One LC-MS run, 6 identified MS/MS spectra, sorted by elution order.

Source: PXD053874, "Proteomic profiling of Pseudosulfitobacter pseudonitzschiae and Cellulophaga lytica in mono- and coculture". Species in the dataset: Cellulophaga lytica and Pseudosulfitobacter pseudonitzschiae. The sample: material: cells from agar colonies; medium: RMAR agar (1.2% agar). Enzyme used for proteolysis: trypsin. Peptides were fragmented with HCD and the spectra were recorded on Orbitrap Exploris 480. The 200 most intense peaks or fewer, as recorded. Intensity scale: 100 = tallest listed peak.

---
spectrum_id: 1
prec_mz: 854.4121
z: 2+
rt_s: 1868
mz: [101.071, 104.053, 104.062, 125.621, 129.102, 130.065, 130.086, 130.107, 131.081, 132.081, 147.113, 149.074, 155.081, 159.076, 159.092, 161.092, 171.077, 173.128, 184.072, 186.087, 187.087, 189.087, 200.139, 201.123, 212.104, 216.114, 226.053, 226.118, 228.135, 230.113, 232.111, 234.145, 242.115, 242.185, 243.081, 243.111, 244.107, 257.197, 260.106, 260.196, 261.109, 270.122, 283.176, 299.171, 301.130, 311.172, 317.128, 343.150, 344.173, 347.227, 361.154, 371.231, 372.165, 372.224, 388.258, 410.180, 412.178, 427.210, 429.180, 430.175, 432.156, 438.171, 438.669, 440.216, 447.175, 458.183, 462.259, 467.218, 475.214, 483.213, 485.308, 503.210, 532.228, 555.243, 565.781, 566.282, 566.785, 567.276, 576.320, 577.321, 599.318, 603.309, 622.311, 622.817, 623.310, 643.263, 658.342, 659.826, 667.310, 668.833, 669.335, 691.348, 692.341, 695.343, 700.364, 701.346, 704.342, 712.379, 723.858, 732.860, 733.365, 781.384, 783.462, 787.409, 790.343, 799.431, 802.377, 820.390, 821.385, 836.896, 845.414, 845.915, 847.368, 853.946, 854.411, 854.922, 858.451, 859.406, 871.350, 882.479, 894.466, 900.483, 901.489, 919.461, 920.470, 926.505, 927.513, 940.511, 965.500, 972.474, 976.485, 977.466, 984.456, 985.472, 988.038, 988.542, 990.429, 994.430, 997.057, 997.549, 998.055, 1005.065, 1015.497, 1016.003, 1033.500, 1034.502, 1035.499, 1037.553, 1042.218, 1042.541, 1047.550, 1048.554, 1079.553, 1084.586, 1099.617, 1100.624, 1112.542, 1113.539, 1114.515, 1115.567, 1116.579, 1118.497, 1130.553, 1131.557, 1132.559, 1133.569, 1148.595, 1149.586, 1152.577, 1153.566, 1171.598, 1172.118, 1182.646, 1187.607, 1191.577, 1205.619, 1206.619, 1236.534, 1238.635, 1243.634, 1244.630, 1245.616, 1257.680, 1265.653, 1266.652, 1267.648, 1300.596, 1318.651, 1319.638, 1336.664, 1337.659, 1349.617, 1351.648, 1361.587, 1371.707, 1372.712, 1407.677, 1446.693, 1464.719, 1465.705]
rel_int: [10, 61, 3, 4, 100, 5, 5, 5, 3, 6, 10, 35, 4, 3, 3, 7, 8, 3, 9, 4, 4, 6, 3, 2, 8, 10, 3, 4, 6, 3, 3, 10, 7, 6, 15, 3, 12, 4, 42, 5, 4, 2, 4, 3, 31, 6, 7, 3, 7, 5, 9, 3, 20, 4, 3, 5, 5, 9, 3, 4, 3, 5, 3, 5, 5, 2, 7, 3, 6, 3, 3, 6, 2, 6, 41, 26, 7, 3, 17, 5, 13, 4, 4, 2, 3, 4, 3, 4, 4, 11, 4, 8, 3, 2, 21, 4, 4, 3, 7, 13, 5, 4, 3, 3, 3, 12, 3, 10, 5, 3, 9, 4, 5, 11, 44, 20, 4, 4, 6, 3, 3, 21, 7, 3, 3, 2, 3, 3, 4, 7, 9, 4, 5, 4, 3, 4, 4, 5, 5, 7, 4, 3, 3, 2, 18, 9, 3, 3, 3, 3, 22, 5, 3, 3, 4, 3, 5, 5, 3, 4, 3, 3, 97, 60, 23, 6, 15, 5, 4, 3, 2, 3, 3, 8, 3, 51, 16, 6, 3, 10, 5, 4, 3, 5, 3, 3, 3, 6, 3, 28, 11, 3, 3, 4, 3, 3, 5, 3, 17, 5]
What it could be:
  GWGAMGTFTVTHDISK	0.99
Peak identities: 104.053 imm. M | 129.102 y1-H2O | 130.086 y1-NH3 | 130.107 y1-H2O iso1 | 147.113 y1 | 159.092 imm. W | 216.114 a2 | 234.145 y2 | 244.107 b2 | 260.106 internal GAM | 261.109 internal GAM iso1 | 301.130 b3 | 317.128 internal GAMG | 344.173 a4 | 347.227 y3 | 361.154 internal AMGT | 372.165 b4 | 462.259 y4 | 475.214 a5 | 503.210 b5 | 599.318 y5 | 603.309 y11^2+ | 643.263 b7-H2O | 659.826 y12-H2O^2+ | 668.833 y12^2+ | 669.335 y12^2+ iso1 | 695.343 y13-H2O^2+ | 700.364 y6 | 704.342 y13^2+ | 723.858 y14-H2O^2+ | 732.860 y14^2+ | 733.365 y14^2+ iso1 | 790.343 b8-H2O | 799.431 y7 | 845.414 parent-H2O^2+ | 845.915 parent-H2O^2+ iso1 | 854.411 parent^2+ | 882.479 y8-H2O | 900.483 y8 | 901.489 y8 iso1 | 1047.550 y9 | 1048.554 y9 iso1 | 1148.595 y10 | 1187.607 y11-H2O | 1205.619 y11 | 1206.619 y11 iso1 | 1318.651 y12-H2O | 1319.638 y12-NH3 | 1336.664 y12 | 1337.659 y12 iso1 | 1361.587 b13 | 1407.677 y13 | 1446.693 y14-H2O | 1464.719 y14
Likely also present: GAVMLNQFGNNDNWK [z=2] - 228.135 b3 | 847.368 y7 | 1236.534 y10 | 1349.617 y11

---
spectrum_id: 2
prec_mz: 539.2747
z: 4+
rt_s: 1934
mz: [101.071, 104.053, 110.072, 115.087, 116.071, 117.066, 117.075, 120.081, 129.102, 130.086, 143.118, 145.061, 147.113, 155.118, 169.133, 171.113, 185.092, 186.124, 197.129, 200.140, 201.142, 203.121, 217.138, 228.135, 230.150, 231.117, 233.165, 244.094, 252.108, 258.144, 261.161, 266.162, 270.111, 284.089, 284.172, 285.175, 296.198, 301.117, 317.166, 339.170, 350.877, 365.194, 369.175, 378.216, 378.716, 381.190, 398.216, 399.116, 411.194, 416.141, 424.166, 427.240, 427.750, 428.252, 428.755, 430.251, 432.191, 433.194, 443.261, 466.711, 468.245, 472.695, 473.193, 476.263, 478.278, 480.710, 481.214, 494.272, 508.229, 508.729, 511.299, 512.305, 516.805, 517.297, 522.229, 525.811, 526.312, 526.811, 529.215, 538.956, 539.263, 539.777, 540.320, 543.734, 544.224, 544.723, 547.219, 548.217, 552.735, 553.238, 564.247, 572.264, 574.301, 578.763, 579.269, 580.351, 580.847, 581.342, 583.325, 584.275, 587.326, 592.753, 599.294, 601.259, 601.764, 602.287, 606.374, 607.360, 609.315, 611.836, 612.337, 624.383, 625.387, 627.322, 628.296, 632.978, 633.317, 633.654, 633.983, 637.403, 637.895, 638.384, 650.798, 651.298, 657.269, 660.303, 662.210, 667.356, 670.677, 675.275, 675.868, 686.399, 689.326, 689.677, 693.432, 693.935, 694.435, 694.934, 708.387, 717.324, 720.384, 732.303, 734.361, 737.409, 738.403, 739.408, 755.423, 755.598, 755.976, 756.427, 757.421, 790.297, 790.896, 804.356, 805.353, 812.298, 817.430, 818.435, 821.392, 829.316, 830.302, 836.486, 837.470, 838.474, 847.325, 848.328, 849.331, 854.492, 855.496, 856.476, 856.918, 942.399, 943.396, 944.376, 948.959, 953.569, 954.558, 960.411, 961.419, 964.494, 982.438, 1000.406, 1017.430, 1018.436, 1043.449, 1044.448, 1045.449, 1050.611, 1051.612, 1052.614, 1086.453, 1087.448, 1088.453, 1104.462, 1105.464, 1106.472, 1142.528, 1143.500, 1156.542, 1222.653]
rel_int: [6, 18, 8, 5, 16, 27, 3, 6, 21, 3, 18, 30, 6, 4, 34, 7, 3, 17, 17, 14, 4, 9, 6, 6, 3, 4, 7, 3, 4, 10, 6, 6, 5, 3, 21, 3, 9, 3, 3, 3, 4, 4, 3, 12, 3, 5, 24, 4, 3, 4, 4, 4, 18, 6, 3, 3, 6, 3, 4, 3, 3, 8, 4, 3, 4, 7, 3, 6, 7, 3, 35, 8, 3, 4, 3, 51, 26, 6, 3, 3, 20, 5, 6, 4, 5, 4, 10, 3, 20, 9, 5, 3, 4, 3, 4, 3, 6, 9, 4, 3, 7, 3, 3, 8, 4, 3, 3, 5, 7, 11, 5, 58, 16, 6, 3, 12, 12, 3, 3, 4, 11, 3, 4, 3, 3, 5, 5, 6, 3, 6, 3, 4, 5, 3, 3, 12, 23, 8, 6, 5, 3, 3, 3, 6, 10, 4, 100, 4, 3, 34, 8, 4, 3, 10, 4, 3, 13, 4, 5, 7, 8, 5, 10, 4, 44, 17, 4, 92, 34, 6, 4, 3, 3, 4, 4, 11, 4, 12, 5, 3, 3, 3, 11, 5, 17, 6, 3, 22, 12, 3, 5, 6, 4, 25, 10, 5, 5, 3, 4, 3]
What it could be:
  SGIGKMDDQGDPVVMLLNHK	0.99
Peak identities: 101.071 imm. Q | 104.053 imm. M | 110.072 imm. H | 117.066 a2 | 129.102 y1-H2O | 130.086 y1-NH3 | 143.118 internal GI-CO | 145.061 b2 | 147.113 y1 | 169.133 internal PV-CO | 171.113 internal GI | 186.124 internal GK | 197.129 internal PV | 200.140 internal LN-CO | 201.142 internal LN-CO iso1 | 203.121 internal VM-CO | 228.135 internal LN | 230.150 a3 | 231.117 internal VM | 244.094 internal DQ | 252.108 internal NH | 258.144 b3 | 266.162 y2-H2O | 270.111 internal GDP | 284.172 y2 | 285.175 y2 iso1 | 296.198 internal PVV | 301.117 internal DQG | 317.166 internal GKM | 350.877 y9^3+ | 365.194 internal LNH | 369.175 internal GDPV | 378.216 y6^2+ | 378.716 y6^2+ iso1 | 381.190 y3-NH3 | 398.216 y3 | 416.141 internal DDQG | 427.240 internal PVVM | 427.750 y7^2+ | 428.252 y7^2+ iso1 | 428.755 y7^2+ iso2 | 430.251 internal IGKM | 432.191 internal GKMD | 433.194 internal GKMD iso1 | 443.261 b5 | 466.711 b9^2+ | 478.278 internal LLNH | 494.272 y4-NH3 | 511.299 y4 | 512.305 y4 iso1 | 517.297 y9-NH3^2+ | 525.811 y9^2+ | 526.312 y9^2+ iso1 | 526.811 y9^2+ iso2 | 540.320 internal PVVML | 543.734 b11-H2O^2+ | 544.224 b11-NH3^2+ | 544.723 b11-NH3^2+ iso1 | 552.735 b11^2+ | 553.238 b11^2+ iso1 | 574.301 b6 | 583.325 y10^2+ | 592.753 b12-NH3^2+ | 601.259 b12^2+ | 601.764 b12^2+ iso1 | 607.360 y5-NH3 | 611.836 y11^2+ | 612.337 y11^2+ iso1 | 624.383 y5 | 625.387 y5 iso1 | 632.978 y17^3+ | 633.317 y17^3+ iso1 | 633.654 y17^3+ iso2 | 633.983 y17^3+ iso3 | 650.798 b13^2+ | 651.298 b13^2+ iso1 | 667.356 y12-NH3^2+ | 670.677 y18^3+ | 675.868 y12^2+ | 689.326 b7 | 689.677 y19^3+ | 738.403 y6-NH3 | 739.408 y6-NH3 iso1 | 755.423 y6 | 756.427 y6 iso1 | 790.896 y14^2+ | 804.356 b8 | 805.353 b8 iso1 | 837.470 y7-NH3 | 838.474 y7-NH3 iso1 | 854.492 y7 | 855.496 y7 iso1 | 953.569 y8 | 1050.611 y9 | 1051.612 y9 iso1 | 1052.614 y9 iso2 | 1086.453 b11-H2O | 1087.448 b11-H2O iso1 | 1088.453 b11-H2O iso2 | 1104.462 b11 | 1105.464 b11 iso1 | 1106.472 b11 iso2 | 1222.653 y11

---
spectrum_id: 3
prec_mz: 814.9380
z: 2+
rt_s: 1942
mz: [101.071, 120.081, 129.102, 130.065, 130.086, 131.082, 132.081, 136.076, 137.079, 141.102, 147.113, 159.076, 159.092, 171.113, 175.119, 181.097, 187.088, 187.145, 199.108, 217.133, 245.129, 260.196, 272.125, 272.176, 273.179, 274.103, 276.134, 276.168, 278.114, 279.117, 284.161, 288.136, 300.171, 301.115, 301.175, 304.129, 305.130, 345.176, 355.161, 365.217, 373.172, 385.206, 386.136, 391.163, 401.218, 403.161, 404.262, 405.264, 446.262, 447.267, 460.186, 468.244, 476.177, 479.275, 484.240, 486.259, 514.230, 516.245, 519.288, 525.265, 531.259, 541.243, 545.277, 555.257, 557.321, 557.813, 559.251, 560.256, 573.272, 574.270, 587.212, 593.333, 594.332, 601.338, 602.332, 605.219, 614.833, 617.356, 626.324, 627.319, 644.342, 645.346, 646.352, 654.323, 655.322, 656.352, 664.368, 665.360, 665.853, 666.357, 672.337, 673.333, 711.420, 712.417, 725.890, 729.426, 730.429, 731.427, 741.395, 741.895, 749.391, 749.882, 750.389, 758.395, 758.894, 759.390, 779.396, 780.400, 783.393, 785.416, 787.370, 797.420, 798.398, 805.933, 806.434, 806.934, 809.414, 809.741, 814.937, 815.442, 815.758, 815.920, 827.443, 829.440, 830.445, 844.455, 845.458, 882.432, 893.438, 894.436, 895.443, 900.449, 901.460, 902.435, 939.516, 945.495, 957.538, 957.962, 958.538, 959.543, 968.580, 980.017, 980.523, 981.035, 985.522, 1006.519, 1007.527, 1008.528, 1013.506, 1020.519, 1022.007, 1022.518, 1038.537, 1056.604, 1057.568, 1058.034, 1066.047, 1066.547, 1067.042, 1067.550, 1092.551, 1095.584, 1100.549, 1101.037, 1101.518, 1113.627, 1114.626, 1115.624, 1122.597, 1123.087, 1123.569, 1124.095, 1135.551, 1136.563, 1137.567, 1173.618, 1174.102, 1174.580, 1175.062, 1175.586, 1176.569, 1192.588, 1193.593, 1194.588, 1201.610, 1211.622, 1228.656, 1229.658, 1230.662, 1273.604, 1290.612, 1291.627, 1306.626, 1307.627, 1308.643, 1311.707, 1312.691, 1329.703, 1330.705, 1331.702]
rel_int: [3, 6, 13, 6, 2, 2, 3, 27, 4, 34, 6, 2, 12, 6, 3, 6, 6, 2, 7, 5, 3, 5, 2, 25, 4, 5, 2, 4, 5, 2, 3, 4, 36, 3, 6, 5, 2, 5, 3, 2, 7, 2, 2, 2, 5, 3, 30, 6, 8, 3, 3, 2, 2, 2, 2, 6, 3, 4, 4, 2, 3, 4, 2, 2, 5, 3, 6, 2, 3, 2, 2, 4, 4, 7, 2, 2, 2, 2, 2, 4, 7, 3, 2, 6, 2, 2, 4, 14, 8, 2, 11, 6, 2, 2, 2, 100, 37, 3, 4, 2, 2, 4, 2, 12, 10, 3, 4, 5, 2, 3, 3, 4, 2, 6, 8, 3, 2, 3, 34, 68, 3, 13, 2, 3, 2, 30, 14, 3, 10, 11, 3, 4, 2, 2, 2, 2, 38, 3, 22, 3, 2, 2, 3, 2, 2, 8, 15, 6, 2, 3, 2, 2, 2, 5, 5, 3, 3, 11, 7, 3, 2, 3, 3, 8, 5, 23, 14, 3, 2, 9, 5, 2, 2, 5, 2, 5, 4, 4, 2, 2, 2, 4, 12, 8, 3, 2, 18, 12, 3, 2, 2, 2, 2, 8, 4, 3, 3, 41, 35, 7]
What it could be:
  IWTDGVIDPLDTRK	0.99
Peak identities: 129.102 y1-H2O | 130.086 y1-NH3 | 147.113 y1 | 159.092 imm. W | 272.125 internal DGV | 272.176 a2 | 273.179 a2 iso1 | 274.103 internal TDG | 288.136 internal WT | 300.171 b2 | 301.175 b2 iso1 | 373.172 internal TDGV | 385.206 internal DGVI | 401.218 b3 | 403.161 internal WTD | 404.262 y3 | 405.264 y3 iso1 | 460.186 internal WTDG | 479.275 y8^2+ | 516.245 b4 | 519.288 y4 | 555.257 b5-H2O | 557.321 y10^2+ | 573.272 b5 | 574.270 b5 iso1 | 614.833 y11^2+ | 644.342 a6 | 645.346 a6 iso1 | 646.352 a6 iso2 | 654.323 b6-H2O | 655.322 b6-H2O iso1 | 656.352 y12-H2O^2+ | 665.360 y12^2+ | 672.337 b6 | 711.420 y6-H2O | 729.426 y6 | 730.429 y6 iso1 | 731.427 y6 iso2 | 749.391 y13-H2O^2+ | 749.882 y13-NH3^2+ | 750.389 y13-NH3^2+ iso1 | 758.395 y13^2+ | 758.894 y13^2+ iso1 | 759.390 y13^2+ iso2 | 785.416 b7 | 805.933 parent-H2O^2+ | 806.434 parent-H2O^2+ iso1 | 806.934 parent-H2O^2+ iso2 | 814.937 parent^2+ | 844.455 y7 | 845.458 y7 iso1 | 882.432 b8-H2O | 900.449 b8 | 901.460 b8 iso1 | 957.538 y8 | 958.538 y8 iso1 | 959.543 y8 iso2 | 1056.604 y9 | 1113.627 y10 | 1114.626 y10 iso1 | 1115.624 y10 iso2 | 1211.622 y11-NH3 | 1228.656 y11 | 1229.658 y11 iso1 | 1230.662 y11 iso2 | 1329.703 y12 | 1330.705 y12 iso1 | 1331.702 y12 iso2
Likely also present: GTYNGELNDAFGELK [z=2] - 159.076 b2 | 260.196 y2 | 446.262 y4 | 593.333 y5 | 664.368 y6 | 779.396 y7 | 893.438 y8 | 1006.519 y9 | 1192.588 y11 | 1306.626 y12

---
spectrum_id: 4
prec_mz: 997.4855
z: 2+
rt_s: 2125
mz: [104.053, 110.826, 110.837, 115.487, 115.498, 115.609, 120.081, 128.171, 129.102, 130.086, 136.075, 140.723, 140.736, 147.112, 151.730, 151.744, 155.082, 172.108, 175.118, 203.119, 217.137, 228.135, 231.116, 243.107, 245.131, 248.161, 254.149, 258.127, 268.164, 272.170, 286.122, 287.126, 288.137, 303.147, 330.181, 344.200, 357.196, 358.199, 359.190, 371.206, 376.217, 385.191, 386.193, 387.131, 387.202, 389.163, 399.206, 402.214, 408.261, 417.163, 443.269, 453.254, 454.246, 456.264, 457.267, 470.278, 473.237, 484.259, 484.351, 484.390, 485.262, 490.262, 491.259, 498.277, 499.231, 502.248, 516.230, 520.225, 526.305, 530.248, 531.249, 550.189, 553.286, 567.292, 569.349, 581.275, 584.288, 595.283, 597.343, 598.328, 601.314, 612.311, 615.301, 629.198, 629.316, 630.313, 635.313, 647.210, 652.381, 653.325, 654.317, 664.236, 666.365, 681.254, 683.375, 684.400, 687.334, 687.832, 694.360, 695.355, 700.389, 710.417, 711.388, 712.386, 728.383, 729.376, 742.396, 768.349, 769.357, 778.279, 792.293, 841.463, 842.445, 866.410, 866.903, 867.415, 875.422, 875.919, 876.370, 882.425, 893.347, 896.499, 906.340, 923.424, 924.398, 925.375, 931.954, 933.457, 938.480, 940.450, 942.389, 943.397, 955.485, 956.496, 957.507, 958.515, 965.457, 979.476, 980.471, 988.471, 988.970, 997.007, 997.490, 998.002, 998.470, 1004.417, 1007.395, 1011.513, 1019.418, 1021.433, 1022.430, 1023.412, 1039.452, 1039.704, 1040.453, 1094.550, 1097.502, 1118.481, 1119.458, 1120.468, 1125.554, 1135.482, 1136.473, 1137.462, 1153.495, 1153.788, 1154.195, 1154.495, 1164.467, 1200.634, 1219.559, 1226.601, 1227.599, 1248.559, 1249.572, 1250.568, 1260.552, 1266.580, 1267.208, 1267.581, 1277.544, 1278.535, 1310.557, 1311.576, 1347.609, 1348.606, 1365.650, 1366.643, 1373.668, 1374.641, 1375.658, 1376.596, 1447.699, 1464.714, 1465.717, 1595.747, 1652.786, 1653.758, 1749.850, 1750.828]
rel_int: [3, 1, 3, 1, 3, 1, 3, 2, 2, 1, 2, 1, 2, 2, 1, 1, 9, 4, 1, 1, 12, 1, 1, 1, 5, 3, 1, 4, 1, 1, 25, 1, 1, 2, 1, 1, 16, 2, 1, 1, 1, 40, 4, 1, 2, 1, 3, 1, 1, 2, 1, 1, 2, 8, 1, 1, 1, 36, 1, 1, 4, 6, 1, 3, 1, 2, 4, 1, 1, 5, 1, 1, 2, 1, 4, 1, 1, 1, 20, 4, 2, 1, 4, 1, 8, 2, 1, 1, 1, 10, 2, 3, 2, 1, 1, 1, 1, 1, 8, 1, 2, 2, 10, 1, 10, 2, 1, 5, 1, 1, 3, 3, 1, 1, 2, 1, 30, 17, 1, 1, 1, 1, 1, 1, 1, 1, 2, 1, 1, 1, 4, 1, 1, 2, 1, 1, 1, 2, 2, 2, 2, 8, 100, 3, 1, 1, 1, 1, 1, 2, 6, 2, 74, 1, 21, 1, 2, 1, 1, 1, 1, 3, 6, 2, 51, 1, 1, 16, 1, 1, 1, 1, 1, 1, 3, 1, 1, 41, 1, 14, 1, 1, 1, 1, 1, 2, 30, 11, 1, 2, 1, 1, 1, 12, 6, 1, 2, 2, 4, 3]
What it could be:
  MLPGMVVINPC[+71.0371]DYNQTK	0.90
Peak identities: 104.053 imm. M | 129.102 y1-H2O | 130.086 y1-NH3 | 136.075 imm. Y | 147.112 y1 | 155.082 internal PG | 203.119 internal MV-CO | 217.137 a2 | 228.135 internal IN | 231.116 internal MV | 243.107 internal NQ | 245.131 b2 | 248.161 y2 | 268.164 internal LPG | 286.122 internal PGM | 287.126 internal PGM iso1 | 288.137 internal GMV | 359.190 y3-NH3 | 376.217 y3 | 385.191 internal PGMV | 386.193 internal PGMV iso1 | 387.131 internal PC[+71.0371]D | 399.206 b4 | 443.269 internal MVVI | 473.237 y4-NH3 | 484.259 internal PGMVV | 485.262 internal PGMVV iso1 | 490.262 y4 | 499.231 internal INPC[+71.0371] | 502.248 a5 | 520.225 y8^2+ | 530.248 b5 | 531.249 b5 iso1 | 597.343 internal PGMVVI | 629.316 b6 | 630.313 b6 iso1 | 635.313 y5-H2O | 653.325 y5 | 664.236 internal PC[+71.0371]DYN | 700.389 a7 | 728.383 b7 | 768.349 y6 | 769.357 y6 iso1 | 792.293 internal PC[+71.0371]DYNQ | 841.463 b8 | 866.410 y15-H2O^2+ | 866.903 y15-NH3^2+ | 875.422 y15^2+ | 875.919 y15^2+ iso1 | 924.398 y7-H2O | 925.375 y7-NH3 | 931.954 y16^2+ | 938.480 b9-NH3 | 942.389 y7 | 943.397 y7 iso1 | 988.471 parent-H2O^2+ | 988.970 parent-H2O^2+ iso1 | 1021.433 y8-H2O | 1022.430 y8-NH3 | 1039.452 y8 | 1040.453 y8 iso1 | 1135.482 y9-H2O | 1136.473 y9-NH3 | 1153.495 y9 | 1154.495 y9 iso1 | 1226.601 b11 | 1227.599 b11 iso1 | 1248.559 y10-H2O | 1249.572 y10-NH3 | 1250.568 y10-NH3 iso1 | 1266.580 y10 | 1267.581 y10 iso1 | 1347.609 y11-H2O | 1348.606 y11-NH3 | 1365.650 y11 | 1366.643 y11 iso1 | 1447.699 y12-NH3 | 1464.714 y12 | 1465.717 y12 iso1 | 1595.747 y13 | 1652.786 y14 | 1749.850 y15

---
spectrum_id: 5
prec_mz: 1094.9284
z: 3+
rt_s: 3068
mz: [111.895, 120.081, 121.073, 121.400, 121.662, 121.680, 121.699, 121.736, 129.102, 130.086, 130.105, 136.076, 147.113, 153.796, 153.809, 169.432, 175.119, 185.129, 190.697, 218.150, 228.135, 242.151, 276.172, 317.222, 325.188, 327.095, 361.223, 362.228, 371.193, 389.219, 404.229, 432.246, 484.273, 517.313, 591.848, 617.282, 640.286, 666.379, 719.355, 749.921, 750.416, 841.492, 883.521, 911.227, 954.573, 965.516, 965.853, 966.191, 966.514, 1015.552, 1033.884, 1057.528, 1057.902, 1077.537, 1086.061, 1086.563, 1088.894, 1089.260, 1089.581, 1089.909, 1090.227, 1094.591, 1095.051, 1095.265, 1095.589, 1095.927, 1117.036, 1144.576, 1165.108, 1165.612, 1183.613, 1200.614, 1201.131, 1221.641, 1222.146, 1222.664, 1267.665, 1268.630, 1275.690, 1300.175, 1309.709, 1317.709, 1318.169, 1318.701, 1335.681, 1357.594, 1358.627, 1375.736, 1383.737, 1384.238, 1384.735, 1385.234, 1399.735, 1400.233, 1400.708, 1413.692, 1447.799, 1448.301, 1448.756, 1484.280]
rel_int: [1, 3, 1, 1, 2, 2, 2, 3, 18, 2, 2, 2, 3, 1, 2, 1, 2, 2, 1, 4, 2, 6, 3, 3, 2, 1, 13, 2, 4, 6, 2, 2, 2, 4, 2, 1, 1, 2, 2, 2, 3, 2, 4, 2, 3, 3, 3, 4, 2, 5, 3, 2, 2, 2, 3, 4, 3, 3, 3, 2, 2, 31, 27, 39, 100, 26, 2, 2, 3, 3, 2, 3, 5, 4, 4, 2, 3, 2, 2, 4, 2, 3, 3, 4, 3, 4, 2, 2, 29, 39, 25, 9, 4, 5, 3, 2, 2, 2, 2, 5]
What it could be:
  LAGFKPAGVIVEIMNEDGSMARLPQLIDVAK	0.90
Peak identities: 120.081 imm. F | 129.102 y1-H2O | 130.086 y1-NH3 | 130.105 y1-H2O iso1 | 147.113 y1 | 185.129 b2 | 218.150 y2 | 228.135 internal AGV | 242.151 b3 | 317.222 y3 | 325.188 internal PAGV | 361.223 a4 | 362.228 a4 iso1 | 389.219 b4 | 404.229 internal AGFK | 432.246 y4 | 517.313 b5 | 591.848 b12^2+ | 666.379 internal PQLIDV | 749.921 y14^2+ | 750.416 y14^2+ iso1 | 841.492 b9 | 883.521 y8 | 954.573 b10 | 1057.528 b21-NH3^2+ | 1089.260 parent-NH3^3+ | 1165.108 y21^2+ | 1165.612 y21^2+ iso1 | 1200.614 b23^2+ | 1221.641 y22^2+ | 1222.146 y22^2+ iso1 | 1383.737 y26^2+ | 1384.238 y26^2+ iso1 | 1384.735 y26^2+ iso2 | 1385.234 y26^2+ iso3 | 1447.799 y27^2+ | 1448.301 y27^2+ iso1

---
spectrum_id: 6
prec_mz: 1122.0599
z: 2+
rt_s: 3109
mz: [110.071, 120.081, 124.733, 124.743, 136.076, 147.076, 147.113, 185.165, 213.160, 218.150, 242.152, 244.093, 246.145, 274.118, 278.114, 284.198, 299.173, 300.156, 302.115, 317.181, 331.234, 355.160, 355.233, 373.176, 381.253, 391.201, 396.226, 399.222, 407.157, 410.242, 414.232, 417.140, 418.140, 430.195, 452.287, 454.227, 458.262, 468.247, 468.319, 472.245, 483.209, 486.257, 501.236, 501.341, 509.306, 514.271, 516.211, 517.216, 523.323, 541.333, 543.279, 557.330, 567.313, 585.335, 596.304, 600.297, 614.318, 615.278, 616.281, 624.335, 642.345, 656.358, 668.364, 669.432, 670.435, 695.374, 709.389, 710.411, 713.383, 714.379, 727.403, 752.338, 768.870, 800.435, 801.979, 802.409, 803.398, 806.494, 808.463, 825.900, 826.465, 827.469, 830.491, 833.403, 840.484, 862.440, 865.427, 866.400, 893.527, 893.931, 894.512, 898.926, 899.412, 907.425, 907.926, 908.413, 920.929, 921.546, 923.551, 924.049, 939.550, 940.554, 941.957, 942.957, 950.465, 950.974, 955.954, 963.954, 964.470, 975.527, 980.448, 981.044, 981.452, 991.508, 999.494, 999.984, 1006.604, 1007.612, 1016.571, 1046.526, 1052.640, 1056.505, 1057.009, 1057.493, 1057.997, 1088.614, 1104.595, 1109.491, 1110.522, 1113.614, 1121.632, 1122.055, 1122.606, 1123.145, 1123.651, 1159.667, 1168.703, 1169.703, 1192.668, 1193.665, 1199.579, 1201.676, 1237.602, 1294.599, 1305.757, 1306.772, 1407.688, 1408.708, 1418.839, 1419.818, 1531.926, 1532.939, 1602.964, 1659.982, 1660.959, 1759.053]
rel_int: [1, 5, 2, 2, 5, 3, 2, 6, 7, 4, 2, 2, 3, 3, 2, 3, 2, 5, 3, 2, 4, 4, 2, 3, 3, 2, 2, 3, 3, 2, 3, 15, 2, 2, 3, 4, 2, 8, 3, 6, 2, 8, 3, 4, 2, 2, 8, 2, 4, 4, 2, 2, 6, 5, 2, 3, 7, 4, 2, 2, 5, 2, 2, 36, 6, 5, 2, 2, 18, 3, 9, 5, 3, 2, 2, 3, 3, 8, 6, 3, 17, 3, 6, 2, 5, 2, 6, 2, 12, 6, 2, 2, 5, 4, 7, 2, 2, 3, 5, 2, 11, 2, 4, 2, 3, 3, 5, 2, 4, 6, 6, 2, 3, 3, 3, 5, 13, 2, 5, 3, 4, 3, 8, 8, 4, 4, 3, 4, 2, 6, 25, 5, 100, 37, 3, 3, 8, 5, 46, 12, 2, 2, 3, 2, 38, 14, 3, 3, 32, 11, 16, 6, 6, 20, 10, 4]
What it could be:
  DWDVVHLDEKGIENYIANL	0.90
Peak identities: 110.071 imm. H | 136.076 imm. Y | 246.145 y2 | 274.118 a2 | 299.173 y3-H2O | 300.156 y3-NH3 | 302.115 b2 | 317.181 y3 | 417.140 b3 | 418.140 b3 iso1 | 516.211 b4 | 517.216 b4 iso1 | 615.278 b5 | 616.281 b5 iso1 | 752.338 b6 | 768.870 b13^2+ | 825.900 b14^2+ | 865.427 b7 | 907.425 b15^2+ | 907.926 b15^2+ iso1 | 980.448 b8 | 981.452 b8 iso1 | 999.494 b17^2+ | 1056.505 b18^2+ | 1109.491 b9 | 1122.055 parent^2+ | 1294.599 b11 | 1407.688 b12
Likely also present: VIADSVGALLLADISHPAGLIAK [z=2] - 147.113 y1 | 213.160 b2 | 218.150 y2 | 284.198 b3 | 331.234 y3 | 399.222 b4 | 486.257 b5 | 501.341 y5 | 642.345 b7 | 669.432 y7 | 713.383 b8 | 806.494 y8 | 826.465 b9 | 893.527 y9 | 939.550 b10 | 1006.604 y10 | 1052.640 b11 | 1121.632 y11 | 1192.668 y12 | 1305.757 y13 | 1418.839 y14 | 1531.926 y15 | 1602.964 y16 | 1659.982 y17 | 1759.053 y18